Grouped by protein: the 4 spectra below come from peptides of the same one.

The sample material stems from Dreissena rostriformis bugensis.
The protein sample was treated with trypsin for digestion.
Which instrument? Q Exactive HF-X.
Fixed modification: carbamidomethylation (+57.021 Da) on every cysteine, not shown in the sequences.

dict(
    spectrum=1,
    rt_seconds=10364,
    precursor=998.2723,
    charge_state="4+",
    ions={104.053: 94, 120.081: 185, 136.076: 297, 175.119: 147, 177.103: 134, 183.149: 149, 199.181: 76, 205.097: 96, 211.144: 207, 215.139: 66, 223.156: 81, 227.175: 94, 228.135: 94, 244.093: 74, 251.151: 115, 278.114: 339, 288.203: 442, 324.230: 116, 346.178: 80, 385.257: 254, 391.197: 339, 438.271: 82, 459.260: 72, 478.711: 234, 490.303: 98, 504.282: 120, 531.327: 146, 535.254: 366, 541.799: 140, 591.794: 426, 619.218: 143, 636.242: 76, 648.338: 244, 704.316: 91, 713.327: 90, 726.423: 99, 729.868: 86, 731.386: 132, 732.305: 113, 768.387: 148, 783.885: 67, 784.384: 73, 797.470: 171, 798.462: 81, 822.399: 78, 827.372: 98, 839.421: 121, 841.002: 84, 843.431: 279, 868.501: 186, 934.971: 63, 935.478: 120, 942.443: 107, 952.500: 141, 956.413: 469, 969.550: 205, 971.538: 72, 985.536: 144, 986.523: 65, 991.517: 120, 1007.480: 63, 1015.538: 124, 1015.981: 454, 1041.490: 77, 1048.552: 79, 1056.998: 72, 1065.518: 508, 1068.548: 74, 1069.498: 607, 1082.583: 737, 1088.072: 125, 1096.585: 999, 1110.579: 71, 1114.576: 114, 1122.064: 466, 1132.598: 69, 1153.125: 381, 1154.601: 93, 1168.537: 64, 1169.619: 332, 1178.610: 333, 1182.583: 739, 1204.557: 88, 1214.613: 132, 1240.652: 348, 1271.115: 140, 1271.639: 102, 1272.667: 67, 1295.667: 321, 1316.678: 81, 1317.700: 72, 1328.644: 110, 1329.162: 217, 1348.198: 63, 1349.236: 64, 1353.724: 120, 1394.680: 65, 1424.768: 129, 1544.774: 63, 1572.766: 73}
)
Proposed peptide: HLTETMNELLIYNIIPIINTNDAIASPPELDKDLR (prob. 99%)
Annotated peaks:
mz,ion
104.053,immonium M
136.076,immonium Y
175.119,y1
183.149,internal-IP-CO
199.181,internal-LL-CO
211.144,internal-IP
215.139,internal-LT
223.156,a2
227.175,internal-LL
228.135,internal-NI
244.093,internal-NE
251.151,b2
278.114,internal-YN
288.203,y2
324.230,internal-IIP
391.197,internal-IYN
438.271,internal-NIIP
478.711,b8++
504.282,internal-LIYN
531.327,y4
535.254,b9++
541.799,y9++
591.794,b10++
648.338,b11++
713.327,b6
729.868,b12++
731.386,y20+++
827.372,b7
843.431,b14++
934.971,y17++
935.478,y17++ isotope
956.413,b8
985.536,y8
991.517,y18++
1069.498,b9
1082.583,y9
1088.072,y20-NH3++
1096.585,y20++
1153.125,y21++
1169.619,y10
1182.583,b10
1240.652,y11
1272.667,b34+++
1295.667,b11
1353.724,y12
1424.768,y13
1544.774,a13
1572.766,b13

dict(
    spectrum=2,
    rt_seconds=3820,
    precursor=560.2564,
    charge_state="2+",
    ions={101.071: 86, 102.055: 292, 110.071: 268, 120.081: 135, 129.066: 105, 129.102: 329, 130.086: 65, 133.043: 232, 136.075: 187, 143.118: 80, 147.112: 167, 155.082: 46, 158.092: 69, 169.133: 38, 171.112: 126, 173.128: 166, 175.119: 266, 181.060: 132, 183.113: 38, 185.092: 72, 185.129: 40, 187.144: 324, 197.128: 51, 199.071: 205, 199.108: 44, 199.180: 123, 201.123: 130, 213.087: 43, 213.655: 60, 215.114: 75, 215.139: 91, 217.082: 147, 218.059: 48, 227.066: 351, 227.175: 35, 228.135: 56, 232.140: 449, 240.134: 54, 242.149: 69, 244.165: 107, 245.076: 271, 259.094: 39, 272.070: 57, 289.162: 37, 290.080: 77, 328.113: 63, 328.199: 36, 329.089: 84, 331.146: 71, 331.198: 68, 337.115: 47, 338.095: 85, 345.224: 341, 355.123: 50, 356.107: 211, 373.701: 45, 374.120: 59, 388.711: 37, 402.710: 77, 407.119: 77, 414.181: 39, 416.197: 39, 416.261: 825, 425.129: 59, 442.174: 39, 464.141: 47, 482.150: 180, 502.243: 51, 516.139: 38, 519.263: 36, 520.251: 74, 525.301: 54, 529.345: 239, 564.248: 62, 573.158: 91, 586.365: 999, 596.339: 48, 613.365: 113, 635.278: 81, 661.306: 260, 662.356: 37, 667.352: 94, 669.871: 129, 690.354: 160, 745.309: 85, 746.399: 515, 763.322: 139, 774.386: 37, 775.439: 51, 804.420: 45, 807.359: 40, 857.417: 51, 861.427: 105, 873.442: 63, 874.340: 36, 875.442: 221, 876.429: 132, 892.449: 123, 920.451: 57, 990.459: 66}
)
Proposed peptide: EDECGLALGR (prob. 99%)
Annotated peaks:
mz,ion
102.055,a1
133.043,immonium C(cam)
143.118,internal-GL-CO
158.092,y1-NH3
171.112,internal-GL
175.119,y1
185.129,internal-LA
215.114,y2-NH3
217.082,a2
218.059,internal-CG
227.066,b2-H2O
232.140,y2
242.149,internal-GLA
245.076,b2
272.070,internal-EC-H2O
290.080,internal-EC
328.199,y3-NH3
331.146,internal-CGL
345.224,y3
356.107,b3-H2O
373.701,y7++
374.120,b3
416.261,y4
516.139,b4-H2O
529.345,y5
573.158,b5-H2O
586.365,y6
746.399,y7
875.442,y8
990.459,y9

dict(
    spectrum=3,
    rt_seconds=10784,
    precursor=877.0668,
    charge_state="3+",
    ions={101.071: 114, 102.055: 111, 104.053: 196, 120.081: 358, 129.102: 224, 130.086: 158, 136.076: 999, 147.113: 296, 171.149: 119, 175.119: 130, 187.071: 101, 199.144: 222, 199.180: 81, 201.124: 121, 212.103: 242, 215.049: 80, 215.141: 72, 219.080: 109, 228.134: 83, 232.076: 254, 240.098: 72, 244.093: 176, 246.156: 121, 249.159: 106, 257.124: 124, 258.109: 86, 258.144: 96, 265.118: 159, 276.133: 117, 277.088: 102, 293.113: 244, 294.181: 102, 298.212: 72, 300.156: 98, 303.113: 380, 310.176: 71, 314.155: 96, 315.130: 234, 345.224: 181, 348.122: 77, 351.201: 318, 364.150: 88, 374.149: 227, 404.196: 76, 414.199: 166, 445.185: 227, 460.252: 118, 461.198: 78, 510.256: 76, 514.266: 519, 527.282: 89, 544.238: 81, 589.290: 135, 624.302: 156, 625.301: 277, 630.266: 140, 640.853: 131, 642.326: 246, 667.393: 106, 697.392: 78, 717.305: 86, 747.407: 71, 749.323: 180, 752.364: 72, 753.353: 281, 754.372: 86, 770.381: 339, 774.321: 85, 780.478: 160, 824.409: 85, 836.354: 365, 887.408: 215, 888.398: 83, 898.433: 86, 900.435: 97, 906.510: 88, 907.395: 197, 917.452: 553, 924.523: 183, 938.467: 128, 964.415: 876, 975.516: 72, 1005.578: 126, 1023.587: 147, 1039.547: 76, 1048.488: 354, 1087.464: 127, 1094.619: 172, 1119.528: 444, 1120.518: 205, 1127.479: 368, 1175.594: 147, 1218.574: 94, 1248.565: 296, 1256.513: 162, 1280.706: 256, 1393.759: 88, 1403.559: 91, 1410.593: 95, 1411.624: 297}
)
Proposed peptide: ACAAAGQSGLMSLYEAMFQQYGFK (prob. 99%)
Annotated peaks:
mz,ion
101.071,immonium Q
102.055,immonium E
104.053,immonium M
120.081,immonium F
129.102,y1-H2O
130.086,y1-NH3
136.076,immonium Y
147.113,y1
201.124,internal-SL
219.080,internal-MS
232.076,b2
257.124,internal-QQ
258.144,internal-SGL
265.118,internal-YE-CO
276.133,internal-FQ
293.113,internal-YE
294.181,y2
303.113,b3
351.201,y3
364.150,internal-YEA
374.149,b4
404.196,internal-FQQ
445.185,b5
514.266,y4
625.301,y5-NH3
630.266,b7
642.326,y5
717.305,b8
753.353,y6-NH3
770.381,y6
774.321,b9
887.408,b10
900.435,y7-NH3
917.452,y7
1048.488,y8
1087.464,b12-H2O
1119.528,y9
1218.574,b13
1248.565,y10
1411.624,y11
Likely also present: ILGVHFIGSVAGELINEAVLAM(+15.99)EYGASCEDVAR/4 at m/z 877.44, with y1 175.119, y2 246.156, y3 345.224, y4 460.252, y5 589.290, b6 667.393, y6 749.323, b7 780.478, y7 836.354, y8 907.395, y9 964.415, y10 1127.479, y11 1256.513, b13 1280.706, y12 1403.559

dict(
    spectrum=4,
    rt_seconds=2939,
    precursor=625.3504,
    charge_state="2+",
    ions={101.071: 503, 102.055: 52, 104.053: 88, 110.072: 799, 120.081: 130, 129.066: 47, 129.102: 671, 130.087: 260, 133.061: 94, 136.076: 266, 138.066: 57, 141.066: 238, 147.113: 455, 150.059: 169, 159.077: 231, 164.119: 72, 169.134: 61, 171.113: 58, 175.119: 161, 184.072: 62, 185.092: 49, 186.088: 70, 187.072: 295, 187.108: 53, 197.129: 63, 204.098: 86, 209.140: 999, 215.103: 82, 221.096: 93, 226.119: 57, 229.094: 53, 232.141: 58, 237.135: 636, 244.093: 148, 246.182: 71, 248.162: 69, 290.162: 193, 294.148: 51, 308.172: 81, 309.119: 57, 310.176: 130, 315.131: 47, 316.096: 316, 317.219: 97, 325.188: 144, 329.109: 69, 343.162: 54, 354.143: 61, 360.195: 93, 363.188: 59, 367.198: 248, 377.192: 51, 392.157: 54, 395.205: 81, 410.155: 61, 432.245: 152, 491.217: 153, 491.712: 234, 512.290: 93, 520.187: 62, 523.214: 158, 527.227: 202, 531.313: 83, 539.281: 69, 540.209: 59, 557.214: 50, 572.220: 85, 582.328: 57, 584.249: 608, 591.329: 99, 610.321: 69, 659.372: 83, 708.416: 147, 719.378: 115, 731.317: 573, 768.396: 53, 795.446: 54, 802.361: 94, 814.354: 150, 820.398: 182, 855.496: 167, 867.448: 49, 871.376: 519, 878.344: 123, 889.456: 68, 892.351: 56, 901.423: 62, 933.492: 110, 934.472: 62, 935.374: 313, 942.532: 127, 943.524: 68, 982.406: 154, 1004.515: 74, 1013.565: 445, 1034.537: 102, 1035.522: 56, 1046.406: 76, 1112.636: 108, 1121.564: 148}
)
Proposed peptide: HVASPVQVDAVK (prob. 99%)
Annotated peaks:
mz,ion
101.071,immonium Q
110.072,immonium H
129.102,y1-H2O
130.087,y1-NH3
147.113,y1
209.140,a2
237.135,b2
246.182,y2
290.162,b3-H2O
308.172,b3
317.219,y3
325.188,internal-PVQ
343.162,internal-QVD
360.195,b7++
377.192,b4-H2O
395.205,b4
432.245,y4
531.313,y5
539.281,internal-PVQVD
591.329,b6
610.321,internal-PVQVDA
659.372,y6
719.378,b7
855.496,y8
933.492,b9
942.532,y9
1004.515,b10
1013.565,y10
1112.636,y11

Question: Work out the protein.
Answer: Delta-1-pyrroline-5-carboxylate synthase (DPMN_165138, A0A9D4EWJ9, Dreissena polymorpha).

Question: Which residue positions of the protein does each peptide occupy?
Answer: EDECGLALGR (117-126), ACAAAGQSGLMSLYEAMFQQYGFK (188-211), HLTETMNELLIYNIIPIINTNDAIASPPELDKDLR (230-264), HVASPVQVDAVK (381-392).

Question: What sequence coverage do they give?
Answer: They cover 10% of the protein, 81 of its 810 residues.